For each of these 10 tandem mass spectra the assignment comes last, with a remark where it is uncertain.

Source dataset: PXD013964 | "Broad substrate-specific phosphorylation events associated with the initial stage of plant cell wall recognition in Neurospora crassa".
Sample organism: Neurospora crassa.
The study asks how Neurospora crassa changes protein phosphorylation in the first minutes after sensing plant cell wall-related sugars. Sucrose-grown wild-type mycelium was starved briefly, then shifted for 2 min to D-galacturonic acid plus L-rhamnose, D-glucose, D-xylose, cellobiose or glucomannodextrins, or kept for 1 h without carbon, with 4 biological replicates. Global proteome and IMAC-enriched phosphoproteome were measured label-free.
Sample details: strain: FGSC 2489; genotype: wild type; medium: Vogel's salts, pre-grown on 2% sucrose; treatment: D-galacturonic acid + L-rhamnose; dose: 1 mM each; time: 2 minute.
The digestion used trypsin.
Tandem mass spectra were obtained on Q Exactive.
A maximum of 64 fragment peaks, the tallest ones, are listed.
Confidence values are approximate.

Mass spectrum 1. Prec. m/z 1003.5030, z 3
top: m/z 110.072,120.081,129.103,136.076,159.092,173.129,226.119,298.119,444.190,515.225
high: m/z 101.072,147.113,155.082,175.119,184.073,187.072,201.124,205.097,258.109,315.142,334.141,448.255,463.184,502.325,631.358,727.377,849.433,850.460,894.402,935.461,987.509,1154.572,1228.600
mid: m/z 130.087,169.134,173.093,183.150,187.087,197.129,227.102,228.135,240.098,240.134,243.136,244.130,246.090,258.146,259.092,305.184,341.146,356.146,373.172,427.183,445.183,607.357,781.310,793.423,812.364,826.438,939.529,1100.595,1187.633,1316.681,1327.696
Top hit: SLGDVQ(deam)VYPDRGTVAFGSGLHGWAFTIR via the M+1 peak 50% / SLGDVQVYPDRGTVAFGSGLHGWAFTIR via the M+2 peak 40%
Peak annotations, taking the likeliest candidate:
| m/z | ion |
|---|---|
| 110.07 | imm. H |
| 120.08 | imm. F |
| 136.08 | imm. Y |
| 159.09 | imm. W |
| 173.13 | a2 |
| 175.12 | y1 |
| 201.12 | b2 |
| 240.13 | b3-H2O |
| 258.15 | b3 |
| 373.17 | b4 |
| 607.36 | y5 |
| 793.42 | y6 |
| 850.46 | y7 |
| 987.51 | y8 |
| 1100.60 | y9 |
| 1154.57 | y21++ |

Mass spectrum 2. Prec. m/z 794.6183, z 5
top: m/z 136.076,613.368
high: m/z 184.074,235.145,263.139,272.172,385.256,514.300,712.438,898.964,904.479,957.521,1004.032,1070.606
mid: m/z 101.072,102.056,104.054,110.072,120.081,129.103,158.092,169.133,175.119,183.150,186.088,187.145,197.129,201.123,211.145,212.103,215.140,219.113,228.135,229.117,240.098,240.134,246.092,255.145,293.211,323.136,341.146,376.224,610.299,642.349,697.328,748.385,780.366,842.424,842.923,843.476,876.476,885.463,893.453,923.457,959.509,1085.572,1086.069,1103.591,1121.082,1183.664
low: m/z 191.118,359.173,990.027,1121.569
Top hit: VYIEKDGVPVSPFHDIPLYANAEQTILNMVVEIPR via the M+2 peak 75% / VYIEKDGVPVSPFHDIPLYAN(deam)AEQTILNMVVEIPR via the M+1 peak 15% / VYIEKDGVPVSPFHDIPLYANAEQ(deam)TILNMVVEIPR via the M+1 peak 5%
Peak annotations, taking the likeliest candidate:
| m/z | ion |
|---|---|
| 101.07 | imm. Q |
| 102.06 | imm. E |
| 104.05 | imm. M |
| 110.07 | imm. H |
| 120.08 | imm. F |
| 136.08 | imm. Y |
| 158.09 | y1-NH3 |
| 169.13 | internal VP-CO |
| 175.12 | y1 |
| 183.15 | internal IP-CO |
| 186.09 | internal AN |
| 187.15 | internal TI-CO |
| 197.13 | internal VP |
| 201.12 | internal DI-CO |
| 211.15 | internal IP |
| 215.14 | internal TI |
| 228.14 | internal LN |
| 229.12 | internal DI |
| 235.15 | a2 |
| 246.09 | internal NM |
| 255.15 | y2-NH3 |
| 263.14 | b2 |
| 272.17 | y2 |
| 359.17 | internal LNM |
| 376.22 | b3 |
| 385.26 | y3 |
| 514.30 | y4 |
| 610.30 | internal PFHDI |
| 613.37 | y5 |
| 712.44 | y6 |
| 748.39 | b6 |
| 842.42 | b15++ |
| 842.92 | b15++ iso1 |
| 843.48 | y7 |
| 898.96 | b16++ |
| 904.48 | b8 |
| 957.52 | y8 |
| 1004.03 | b18++ |
| 1070.61 | y9 |
| 1085.57 | b19++ |
| 1086.07 | y19++ |
| 1121.08 | b20++ |

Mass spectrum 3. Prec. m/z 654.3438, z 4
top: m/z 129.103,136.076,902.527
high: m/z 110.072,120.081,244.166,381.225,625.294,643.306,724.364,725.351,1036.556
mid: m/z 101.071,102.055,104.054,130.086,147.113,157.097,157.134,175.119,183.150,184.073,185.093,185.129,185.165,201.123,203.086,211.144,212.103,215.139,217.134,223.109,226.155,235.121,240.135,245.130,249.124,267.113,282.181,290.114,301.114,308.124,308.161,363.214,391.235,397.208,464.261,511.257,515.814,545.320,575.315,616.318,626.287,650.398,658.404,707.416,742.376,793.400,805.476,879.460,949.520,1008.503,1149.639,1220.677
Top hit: QTIADNVLVGSYMALSNQGGLVHPK via the M+2 peak 99%
Peak annotations:
| m/z | ion |
|---|---|
| 101.07 | a1 |
| 104.05 | imm. M |
| 110.07 | imm. H |
| 129.10 | y1-H2O |
| 130.09 | y1-NH3 |
| 136.08 | imm. Y |
| 147.11 | y1 |
| 157.10 | internal VG |
| 157.13 | internal IA-CO |
| 185.13 | internal IA |
| 201.12 | internal LS |
| 203.09 | internal MA |
| 212.10 | b2-H2O |
| 215.14 | internal TI |
| 226.16 | y2-H2O |
| 235.12 | internal HP |
| 244.17 | y2 |
| 290.11 | internal GSY-H2O |
| 301.11 | internal ADN |
| 308.12 | internal GSY |
| 363.21 | y3-H2O |
| 381.23 | y3 |
| 397.21 | b4-NH3 |
| 511.26 | b5-H2O |
| 625.29 | b6-H2O |
| 643.31 | b6 |
| 650.40 | y6 |
| 707.42 | y7 |
| 724.36 | b7-H2O |
| 725.35 | b7-NH3 |
| 742.38 | b7 |
| 879.46 | y17++ |
| 949.52 | y9 |
| 1036.56 | y10 |
| 1149.64 | y11 |
| 1220.68 | y12 |

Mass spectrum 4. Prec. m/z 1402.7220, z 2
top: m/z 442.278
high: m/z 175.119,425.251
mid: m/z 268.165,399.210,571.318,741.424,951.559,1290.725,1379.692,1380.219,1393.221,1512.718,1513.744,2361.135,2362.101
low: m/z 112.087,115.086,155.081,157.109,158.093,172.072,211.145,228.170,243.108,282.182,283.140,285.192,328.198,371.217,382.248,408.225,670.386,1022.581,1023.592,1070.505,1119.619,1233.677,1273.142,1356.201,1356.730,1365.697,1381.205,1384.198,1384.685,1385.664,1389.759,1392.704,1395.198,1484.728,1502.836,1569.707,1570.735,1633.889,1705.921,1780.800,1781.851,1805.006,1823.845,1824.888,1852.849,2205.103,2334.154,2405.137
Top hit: GN(deam)ARPTGGAGC(cam)VAMLVGPNAPIAVEPGLR via the M+1 peak 50% / GNARPTGGAGC(cam)VAMLVGPNAPIAVEPGLR via the M+2 peak 35%
Peak annotations, taking the likeliest candidate:
| m/z | ion |
|---|---|
| 112.09 | imm. R-NH3 |
| 155.08 | internal GP |
| 157.11 | y1-H2O |
| 158.09 | y1-NH3 |
| 175.12 | y1 |
| 211.15 | internal PI |
| 243.11 | internal GGAG |
| 268.17 | internal PGL |
| 282.18 | internal API |
| 283.14 | internal PNA |
| 328.20 | y3-NH3 |
| 425.25 | y4-NH3 |
| 442.28 | y4 |
| 571.32 | y5 |
| 670.39 | y6 |
| 741.42 | y7 |
| 951.56 | y9 |
| 1022.58 | y10 |
| 1023.59 | y10 iso1 |
| 1119.62 | y11-NH3 |
| 1233.68 | y12 |
| 1290.73 | y13 |
| 1389.76 | y14 |
| 1393.22 | parent-H2O++ |
| 1513.74 | b16 |
| 1570.74 | b17 |
| 1633.89 | y16 |
| 1781.85 | b19 |
| 1824.89 | a20 |
| 1852.85 | b20 |

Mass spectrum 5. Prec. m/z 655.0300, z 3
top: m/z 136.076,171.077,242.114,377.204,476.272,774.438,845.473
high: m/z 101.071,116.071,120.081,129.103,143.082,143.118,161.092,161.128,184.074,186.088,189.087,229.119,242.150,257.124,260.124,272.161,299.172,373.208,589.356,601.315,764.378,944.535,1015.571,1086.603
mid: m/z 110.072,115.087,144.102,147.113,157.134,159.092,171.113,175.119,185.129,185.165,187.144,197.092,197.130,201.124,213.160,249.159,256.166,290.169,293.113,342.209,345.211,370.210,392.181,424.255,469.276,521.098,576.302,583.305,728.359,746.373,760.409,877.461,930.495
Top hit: STAIVEYIAAVAGQLVSE(me)K 75% / STAIVEYIAAVAGQLVSEK(me) 15%
Peak annotations, taking the likeliest candidate:
| m/z | ion |
|---|---|
| 101.07 | imm. Q |
| 115.09 | internal AA-CO |
| 129.10 | y1-H2O |
| 136.08 | imm. Y |
| 143.08 | internal AA |
| 143.12 | internal AV-CO |
| 147.11 | y1 |
| 157.13 | internal AI-CO |
| 161.09 | a2 |
| 171.08 | b2-H2O |
| 171.11 | internal AV |
| 185.13 | internal AI |
| 185.17 | internal IV-CO |
| 186.09 | internal GQ |
| 189.09 | b2 |
| 201.12 | internal VE-CO |
| 213.16 | internal IV |
| 229.12 | internal VE |
| 242.11 | b3-H2O |
| 242.15 | internal QL |
| 256.17 | internal IAA |
| 257.12 | internal AGQ |
| 260.12 | b3 |
| 272.16 | y2-H2O |
| 290.17 | y2 |
| 293.11 | internal EY |
| 299.17 | internal GQL |
| 345.21 | a4 |
| 370.21 | internal AGQL |
| 373.21 | b4 |
| 377.20 | y3 |
| 392.18 | internal VEY |
| 476.27 | y4 |
| 583.31 | b6-H2O |
| 589.36 | y5 |
| 601.32 | b6 |
| 746.37 | b7-H2O |
| 764.38 | b7 |
| 774.44 | y7 |
| 845.47 | y8 |
| 877.46 | b8 |
| 930.50 | b9-H2O |
| 944.54 | y9 |
| 1015.57 | y10 |
| 1086.60 | y11 |

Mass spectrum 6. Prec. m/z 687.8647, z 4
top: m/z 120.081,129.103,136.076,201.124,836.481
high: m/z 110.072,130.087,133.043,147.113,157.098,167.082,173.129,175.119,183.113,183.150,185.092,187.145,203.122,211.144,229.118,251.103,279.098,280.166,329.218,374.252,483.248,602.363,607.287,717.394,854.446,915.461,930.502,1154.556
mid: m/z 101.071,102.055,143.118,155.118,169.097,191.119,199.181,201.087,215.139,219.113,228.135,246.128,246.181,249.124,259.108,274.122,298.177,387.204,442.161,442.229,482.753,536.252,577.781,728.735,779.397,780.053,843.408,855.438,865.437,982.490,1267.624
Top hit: LPSIPRPNMSIC(cam)ILGDQHDIDRAK via the M+2 peak 85%
Peak annotations:
| m/z | ion |
|---|---|
| 101.07 | imm. Q |
| 110.07 | imm. H |
| 129.10 | y1-H2O |
| 130.09 | y1-NH3 |
| 133.04 | imm. C(cam) |
| 147.11 | y1 |
| 183.15 | a2 |
| 201.12 | y2-NH3 |
| 211.14 | b2 |
| 280.17 | b3-H2O |
| 298.18 | b3 |
| 374.25 | y3 |
| 387.20 | internal IC(cam)I |
| 482.75 | y8-H2O++ |
| 483.25 | y8-NH3++ |
| 577.78 | y10++ |
| 602.36 | y5 |
| 717.39 | y6 |
| 779.40 | y20+++ |
| 854.45 | y7 |
| 1154.56 | y10 |

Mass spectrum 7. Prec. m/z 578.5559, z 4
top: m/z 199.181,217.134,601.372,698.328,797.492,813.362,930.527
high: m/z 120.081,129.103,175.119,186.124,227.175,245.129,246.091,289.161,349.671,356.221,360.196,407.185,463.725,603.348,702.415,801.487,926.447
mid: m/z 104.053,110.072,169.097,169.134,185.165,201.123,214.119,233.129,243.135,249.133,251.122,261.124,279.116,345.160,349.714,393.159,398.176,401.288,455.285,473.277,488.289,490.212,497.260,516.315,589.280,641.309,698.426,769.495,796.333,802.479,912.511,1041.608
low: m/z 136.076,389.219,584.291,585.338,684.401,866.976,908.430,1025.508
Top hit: KPYVLPVPFMNVLN(deam)GGSHAGGR 99%
Mass error: +0.1 ppm
Peak annotations:
| m/z | ion |
|---|---|
| 104.05 | imm. M |
| 110.07 | imm. H |
| 120.08 | imm. F |
| 136.08 | imm. Y |
| 175.12 | y1 |
| 186.12 | internal NV-CO |
| 214.12 | internal NV |
| 217.13 | internal PF-CO |
| 233.13 | internal PY-CO |
| 245.13 | internal PF |
| 246.09 | internal MN |
| 249.13 | y5++ |
| 251.12 | internal FM-CO |
| 261.12 | internal PY |
| 279.12 | internal FM |
| 289.16 | y3 |
| 345.16 | internal MNV |
| 349.67 | y8++ |
| 349.71 | b6++ |
| 360.20 | y4 |
| 389.22 | b3 |
| 393.16 | internal FMN |
| 398.18 | y9-H2O++ |
| 407.19 | y9++ |
| 463.73 | y10++ |
| 473.28 | internal PYVL |
| 488.29 | b4 |
| 490.21 | internal PFMN |
| 497.26 | y5 |
| 584.29 | y6 |
| 589.28 | internal PFMNV |
| 601.37 | b5 |
| 641.31 | y7 |
| 698.33 | y8 |
| 698.43 | b6 |
| 769.50 | a7 |
| 796.33 | y9-NH3 |
| 797.49 | b7 |
| 813.36 | y9 |
| 908.43 | y10-H2O |
| 926.45 | y10 |
| 1025.51 | y11 |
| 1041.61 | b9 |

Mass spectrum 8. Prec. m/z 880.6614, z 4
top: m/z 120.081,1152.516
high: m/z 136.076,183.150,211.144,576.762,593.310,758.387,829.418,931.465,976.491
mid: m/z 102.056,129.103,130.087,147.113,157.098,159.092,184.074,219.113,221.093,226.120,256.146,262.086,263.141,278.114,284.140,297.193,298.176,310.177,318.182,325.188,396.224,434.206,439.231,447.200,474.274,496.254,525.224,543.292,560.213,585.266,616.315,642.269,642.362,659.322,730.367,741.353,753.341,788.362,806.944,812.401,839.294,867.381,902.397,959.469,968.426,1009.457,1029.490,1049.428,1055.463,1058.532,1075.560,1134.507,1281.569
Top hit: VGYNPAGVAFVPISGFNGDNM(ox)LEPSTNC(cam)PWYK via the M+2 peak 55% / VGYNPAGVAFVPISGFN(deam)GDNM(ox)LEPSTNC(cam)PWYK via the M+1 peak 35% / VGYNPAGVAFVPISGFNGDN(deam)M(ox)LEPSTNC(cam)PWYK via the M+1 peak 5%
Peak annotations, taking the likeliest candidate:
| m/z | ion |
|---|---|
| 102.06 | imm. E |
| 120.08 | imm. F |
| 129.10 | a2 |
| 130.09 | y1-NH3 |
| 136.08 | imm. Y |
| 147.11 | y1 |
| 157.10 | b2 |
| 159.09 | imm. W |
| 183.15 | internal PI-CO |
| 211.14 | internal PI |
| 219.11 | internal AF |
| 221.09 | internal GY |
| 226.12 | internal PAG |
| 256.15 | internal PW-CO |
| 262.09 | internal NM(ox) |
| 278.11 | internal YN |
| 284.14 | internal PW |
| 298.18 | internal PIS |
| 310.18 | y2 |
| 318.18 | internal VAF |
| 325.19 | internal PAGV |
| 396.22 | internal PAGVA |
| 434.21 | b4 |
| 496.25 | y3 |
| 543.29 | internal PAGVAF |
| 560.21 | internal PSTNC(cam) |
| 576.76 | y9++ |
| 585.27 | b6-NH3 |
| 593.31 | y4 |
| 616.32 | internal PISGFN |
| 659.32 | b7 |
| 741.35 | b8-NH3 |
| 753.34 | y5 |
| 758.39 | b8 |
| 812.40 | b9-NH3 |
| 829.42 | b9 |
| 867.38 | y6 |
| 959.47 | b10-NH3 |
| 968.43 | y7 |
| 976.49 | b10 |
| 1055.46 | y8 |
| 1058.53 | b11-NH3 |
| 1075.56 | b11 |
| 1134.51 | y9-H2O |
| 1152.52 | y9 |
| 1281.57 | y10 |

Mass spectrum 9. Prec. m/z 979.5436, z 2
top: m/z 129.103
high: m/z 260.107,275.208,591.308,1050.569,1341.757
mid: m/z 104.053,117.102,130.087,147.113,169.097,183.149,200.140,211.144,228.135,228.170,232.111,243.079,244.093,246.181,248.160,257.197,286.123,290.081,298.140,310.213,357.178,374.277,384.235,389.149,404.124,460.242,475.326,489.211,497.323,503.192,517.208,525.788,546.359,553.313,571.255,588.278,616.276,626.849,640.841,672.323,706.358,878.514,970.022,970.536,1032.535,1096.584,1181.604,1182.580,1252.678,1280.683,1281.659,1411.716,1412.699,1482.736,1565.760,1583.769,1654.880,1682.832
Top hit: LNRLPAGGVGDMVMATVKK via the M+1 peak 99%
Peak annotations:
| m/z | ion |
|---|---|
| 104.05 | imm. M |
| 129.10 | y1-H2O |
| 130.09 | y1-NH3 |
| 147.11 | y1 |
| 200.14 | a2 |
| 228.14 | b2 |
| 257.20 | y2-H2O |
| 275.21 | y2 |
| 374.28 | y3 |
| 384.24 | b3 |
| 475.33 | y4 |
| 497.32 | b4 |
| 525.79 | b11++ |
| 546.36 | y5 |
| 591.31 | b12++ |
| 640.84 | b13++ |
| 706.36 | b14++ |
| 878.51 | b9 |
| 970.02 | parent-H2O++ |
| 970.54 | parent-NH3++ |
| 1050.57 | b11 |
| 1181.60 | b12 |
| 1252.68 | a13 |
| 1280.68 | b13 |
| 1411.72 | b14 |
| 1482.74 | b15 |

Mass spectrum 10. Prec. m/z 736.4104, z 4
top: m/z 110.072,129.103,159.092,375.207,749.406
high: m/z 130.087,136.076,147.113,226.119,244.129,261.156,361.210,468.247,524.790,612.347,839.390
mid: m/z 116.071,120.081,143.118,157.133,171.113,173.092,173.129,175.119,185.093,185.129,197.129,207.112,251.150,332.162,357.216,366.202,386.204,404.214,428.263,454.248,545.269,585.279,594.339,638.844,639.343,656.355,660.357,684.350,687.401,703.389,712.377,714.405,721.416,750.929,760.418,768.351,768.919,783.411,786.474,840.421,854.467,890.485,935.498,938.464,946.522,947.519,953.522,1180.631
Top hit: RLSAPSHWLLDKLSGVYAPRPSAGPHK via the M+2 peak 90%
Peak annotations:
| m/z | ion |
|---|---|
| 110.07 | imm. H |
| 129.10 | y1-H2O |
| 130.09 | y1-NH3 |
| 136.08 | imm. Y |
| 147.11 | y1 |
| 159.09 | imm. W |
| 185.09 | internal PS |
| 226.12 | internal AGP |
| 244.13 | internal DK |
| 332.16 | internal YAP |
| 357.22 | internal LDK |
| 366.20 | b7-H2O++ |
| 375.21 | b7++ |
| 428.26 | b4 |
| 468.25 | b8++ |
| 524.79 | b9++ |
| 594.34 | b6-H2O |
| 612.35 | b6 |
| 638.84 | b11++ |
| 639.34 | b11++ iso1 |
| 712.38 | y14++ |
| 721.42 | a7 |
| 749.41 | b7 |
| 768.92 | y15++ |
| 890.49 | y17++ |
| 946.52 | y9 |
| 947.52 | y9 iso1 |
| 953.52 | b17-H2O++ |
| 1180.63 | y11 |